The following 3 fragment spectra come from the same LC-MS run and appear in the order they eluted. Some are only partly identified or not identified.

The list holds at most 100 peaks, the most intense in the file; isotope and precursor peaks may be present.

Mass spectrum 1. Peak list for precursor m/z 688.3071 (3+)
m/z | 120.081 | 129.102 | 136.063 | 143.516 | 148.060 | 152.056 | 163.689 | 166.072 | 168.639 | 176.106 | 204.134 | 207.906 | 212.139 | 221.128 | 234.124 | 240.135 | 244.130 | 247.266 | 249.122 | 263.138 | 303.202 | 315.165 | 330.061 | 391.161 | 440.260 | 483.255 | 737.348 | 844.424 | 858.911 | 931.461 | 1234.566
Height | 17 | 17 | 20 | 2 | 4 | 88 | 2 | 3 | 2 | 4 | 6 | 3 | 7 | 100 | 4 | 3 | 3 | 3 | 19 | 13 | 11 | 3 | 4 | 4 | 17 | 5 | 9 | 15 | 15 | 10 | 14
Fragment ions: y2 +GK 204.134 | y3 +V 303.202 | y4 +H 440.260 | y8 844.424 | y9 +S 931.461 | y12 +ESS 1234.566 | b2 +TF 249.122 | y1-H2O 129.102 | y15-H3PO4 2+ 737.348 | y18-H3PO4 2+ 858.911 | a2 221.128 | int SGV 244.130 | int SGVA 315.165 | imm(F) 120.081
Hits:
- TFSGVAS[Phospho]VESSSGEAFHVGK, probability 0.65
- TFSGVASVES[Phospho]SSGEAFHVGK, probability 0.10
- TFS[Phospho]GVASVESSSGEAFHVGK, probability 0.10
- TFSGVASVESS[Phospho]SGEAFHVGK, probability 0.05
Localization is not certain.
Protein match: Alpha-2-HS-glycoprotein (AHSG, P12763) | Organism: Bos taurus

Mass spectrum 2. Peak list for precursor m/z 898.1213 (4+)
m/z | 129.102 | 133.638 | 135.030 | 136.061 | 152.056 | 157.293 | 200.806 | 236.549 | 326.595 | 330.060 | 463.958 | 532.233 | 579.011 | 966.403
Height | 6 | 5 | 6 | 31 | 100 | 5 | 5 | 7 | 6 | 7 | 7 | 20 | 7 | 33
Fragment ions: y9 966.403 | y10 2+ +P 532.233
Hits:
- KT[Phospho]GQIWPN[Deamidated]DGEGAFHGDADGSFGTPPGYGC[Carbamidomethyl]AADR, probability 0.35
- KTGQIWPNDGEGAFHGDADGSFGT[Phospho]PPGYGC[Carbamidomethyl]AADR at M+1, probability 0.10
- KT[Phospho]GQ[Deamidated]IWPNDGEGAFHGDADGSFGTPPGYGC[Carbamidomethyl]AADR, probability 0.10

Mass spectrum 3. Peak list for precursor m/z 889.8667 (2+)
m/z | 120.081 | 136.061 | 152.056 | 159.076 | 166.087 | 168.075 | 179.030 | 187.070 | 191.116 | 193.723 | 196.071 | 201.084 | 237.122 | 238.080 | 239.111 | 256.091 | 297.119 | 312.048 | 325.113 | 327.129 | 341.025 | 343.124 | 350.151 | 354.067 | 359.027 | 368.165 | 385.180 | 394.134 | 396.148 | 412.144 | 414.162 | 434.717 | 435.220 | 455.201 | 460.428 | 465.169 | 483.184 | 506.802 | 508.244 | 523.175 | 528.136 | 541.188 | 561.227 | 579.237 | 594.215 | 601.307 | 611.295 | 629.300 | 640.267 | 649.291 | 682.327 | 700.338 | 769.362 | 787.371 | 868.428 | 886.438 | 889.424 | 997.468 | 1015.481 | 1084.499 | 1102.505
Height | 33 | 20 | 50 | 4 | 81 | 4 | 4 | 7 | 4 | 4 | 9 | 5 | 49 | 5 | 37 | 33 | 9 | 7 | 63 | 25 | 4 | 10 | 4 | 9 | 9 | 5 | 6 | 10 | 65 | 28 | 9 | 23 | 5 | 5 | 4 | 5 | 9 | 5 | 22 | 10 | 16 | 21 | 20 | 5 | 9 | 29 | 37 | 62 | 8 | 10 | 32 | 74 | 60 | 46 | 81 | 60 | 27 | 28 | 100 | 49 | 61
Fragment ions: y1 +F 166.087 | y2 +A 237.122 | b2 +HT 239.111 | b6 629.300 | b7 +A 700.338 | b8 +S 787.371 | b9 +V 886.438 | b10 +E 1015.481 | b10 2+ 508.244 | b11 +S 1102.505 | y6-H3PO4 579.237 | b4-H2O 455.201 | b6-H2O 611.295 | b7-H2O 682.327 | b8-H2O 769.362 | b8-H2O 2+ 385.180 | b9-H2O 868.428 | b9-H2O 2+ 434.717 | b10-H2O 997.468 | b11-H2O 1084.499 | a6 601.307 | int AS 159.076 | int GE 187.070 | int EA 201.084 | int S[Phospho]GE 354.067 | imm(F) 120.081 | b9-H2O 2+ isotope 435.220
Hits:
- HTFSGVASVESSS[Phospho]GEAF, probability 0.80
- HTFSGVASVESS[Phospho]SGEAF, probability 0.20
Localization is not certain.
Protein match: Alpha-2-HS-glycoprotein (AHSG, P12763) | Organism: Bos taurus

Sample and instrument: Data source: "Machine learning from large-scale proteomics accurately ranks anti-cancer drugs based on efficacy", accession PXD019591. Species: Homo sapiens. Proteomic and phosphoproteomic profiling of a panel of AML, esophageal and hepatocellular carcinoma cell lines, each grown in three independent cultures, to train a machine learning model that ranks anti-cancer drugs by efficacy. Runs are basal profiles without drug treatment. Urea lysis, trypsin digestion, Oasis HLB desalting, TiO2 phosphopeptide enrichment; LC-MS/MS on Dionex UltiMate 3000 with Q Exactive Plus, 60 min gradient, data-dependent HCD acquisition. The sample: material: cancer cell line. Proteolysis: trypsin. MS instrument: Q Exactive Plus.